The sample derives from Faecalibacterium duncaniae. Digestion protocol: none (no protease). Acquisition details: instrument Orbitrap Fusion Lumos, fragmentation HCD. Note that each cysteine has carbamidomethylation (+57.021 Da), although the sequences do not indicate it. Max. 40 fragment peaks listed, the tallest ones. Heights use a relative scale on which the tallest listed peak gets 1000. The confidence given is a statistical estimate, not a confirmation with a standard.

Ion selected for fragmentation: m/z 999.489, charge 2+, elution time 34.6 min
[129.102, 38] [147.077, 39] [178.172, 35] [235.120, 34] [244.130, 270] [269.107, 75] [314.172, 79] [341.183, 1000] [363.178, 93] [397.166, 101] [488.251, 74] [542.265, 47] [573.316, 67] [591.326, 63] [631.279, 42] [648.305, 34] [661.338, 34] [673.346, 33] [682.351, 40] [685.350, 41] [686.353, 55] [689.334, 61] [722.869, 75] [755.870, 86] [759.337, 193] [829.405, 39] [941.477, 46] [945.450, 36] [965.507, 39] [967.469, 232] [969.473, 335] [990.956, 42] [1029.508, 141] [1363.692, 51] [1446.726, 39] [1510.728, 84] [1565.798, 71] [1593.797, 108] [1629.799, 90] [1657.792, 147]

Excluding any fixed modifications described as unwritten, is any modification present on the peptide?
Yes, this peptide has oxidation on M13.

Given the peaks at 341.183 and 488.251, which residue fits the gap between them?
The gap comes to 147.068. The residue that fits is phenylalanine (F), residue mass 147.068.

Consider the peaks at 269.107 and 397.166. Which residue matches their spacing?
The residue matching the gap of 128.059 is glutamine (Q), residue mass 128.059.

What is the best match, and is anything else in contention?
MHQPHQPLPPTVM[+15.9949]FPPQ - 0.99

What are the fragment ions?
147.077 y1, 244.130 y2, 341.183 y3, 488.251 y4, 1029.508 y9, 269.107 b2, 397.166 b3, 631.279 b5, 759.337 b6, 969.473 b8, 1363.692 b12, 682.351 b12(2+), 1510.728 b13, 755.870 b13(2+), 1657.792 b14, 829.405 b14(2+), 965.507 y9-CH4SO, 673.346 b12-H2O(2+), 1446.726 b13-CH4SO, 1593.797 b14-CH4SO, 941.477 a8, 1629.799 a14, 235.120 internal-PH, 363.178 internal-HQP, 542.265 internal-PPTVM[+15.9949], 573.316 internal-PHQPL, 689.334 internal-PPTVM[+15.9949]F

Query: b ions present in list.
b2, b3, b5, b6, b8, b12, b13 and b14.

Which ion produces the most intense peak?
The peak at m/z 341.183 is assigned to y3, which represents the last 3 residues (PPQ), charge 1+.

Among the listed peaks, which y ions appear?
y1, y2, y3, y4 and y9.